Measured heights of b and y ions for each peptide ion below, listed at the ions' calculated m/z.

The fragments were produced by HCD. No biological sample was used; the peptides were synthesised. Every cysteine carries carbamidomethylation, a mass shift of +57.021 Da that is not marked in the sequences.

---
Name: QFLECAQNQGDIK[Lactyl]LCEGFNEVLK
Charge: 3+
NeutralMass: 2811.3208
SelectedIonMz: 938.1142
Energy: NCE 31
mz: [147.113, 260.197, 276.134, 359.265, 389.218, 518.261, 602.351, 604.803, 678.292, 806.441, 935.483]
intensity: [71, 31, 9, 25, 24, 17, 24, 10, 27, 100, 53]
annotation: ["y1", "y2", "b2", "y3", "b3", "b4", "y5", "y10++", "b5", "y7", "y8"]

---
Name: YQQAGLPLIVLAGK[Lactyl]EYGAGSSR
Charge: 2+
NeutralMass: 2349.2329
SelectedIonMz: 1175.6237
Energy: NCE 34
mz: [175.119, 262.151, 292.129, 420.188, 477.242, 534.263, 548.246, 661.330, 697.326, 826.369, 871.467, 1026.485, 1083.506, 1154.544, 1267.628, 1366.696, 1479.780, 1689.917, 1860.023, 1931.060]
intensity: [24, 10, 26, 15, 6, 6, 7, 12, 12, 10, 4, 4, 28, 26, 29, 39, 20, 100, 8, 6]
annotation: ["y1", "y2", "b2", "b3", "y5", "y6", "b5", "b6", "y7", "y8", "b8", "y9", "y10", "y11", "y12", "y13", "y14", "y16", "y18", "y19"]

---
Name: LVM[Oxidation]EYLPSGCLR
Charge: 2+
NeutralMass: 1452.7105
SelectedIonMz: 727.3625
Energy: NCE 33
mz: [175.119, 213.160, 288.203, 360.195, 489.238, 652.301]
intensity: [100, 46, 12, 60, 62, 24]
annotation: ["y1", "b2", "y2", "b3", "b4", "b5"]

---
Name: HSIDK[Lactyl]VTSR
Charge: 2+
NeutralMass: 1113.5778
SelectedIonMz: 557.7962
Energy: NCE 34
mz: [175.119, 225.098, 327.166, 338.182, 363.199, 389.209, 462.267, 653.325, 662.383, 777.410, 890.494, 977.526]
intensity: [39, 51, 8, 11, 9, 11, 6, 11, 26, 40, 52, 100]
annotation: ["y1", "b2", "b5++", "b3", "y3", "y6++", "y4", "b5", "y5", "y6", "y7", "y8"]

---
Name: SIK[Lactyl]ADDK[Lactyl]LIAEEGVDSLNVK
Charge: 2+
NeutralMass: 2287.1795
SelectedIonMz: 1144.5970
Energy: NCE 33
mz: [147.113, 201.123, 360.224, 401.239, 472.277, 473.308, 560.340, 675.367, 702.330, 831.457, 902.447, 960.500, 1089.542, 1160.579, 1273.663, 1386.747, 1586.864, 1816.917]
intensity: [9, 12, 33, 61, 12, 10, 40, 25, 13, 36, 10, 40, 40, 100, 73, 37, 18, 18]
annotation: ["y1", "b2", "y3", "b3", "b4", "y4", "y5", "y6", "b6", "y8", "b7", "y9", "y10", "y11", "y12", "y13", "y14", "y16"]

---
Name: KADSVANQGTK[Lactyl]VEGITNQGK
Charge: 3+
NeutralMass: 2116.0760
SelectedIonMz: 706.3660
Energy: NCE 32
mz: [147.113, 200.139, 204.134, 286.656, 315.166, 332.193, 343.677, 402.198, 407.706, 436.217, 446.236, 501.267, 547.283, 572.304, 573.312, 660.367, 686.347, 717.389, 814.405, 836.431, 846.432, 871.427, 945.500, 957.482, 972.474, 1303.685]
intensity: [100, 35, 29, 14, 43, 3, 13, 16, 3, 14, 30, 33, 51, 32, 25, 23, 5, 66, 7, 6, 92, 23, 89, 3, 30, 3]
annotation: ["y1", "b2", "y2", "b6++", "b3", "y3", "b7++", "b4", "b8++", "b9++", "y4", "b5", "y5", "b6", "y10++", "y6", "b7", "y7", "b8", "b16++", "y8", "b9", "y9", "b18++", "b10", "y12"]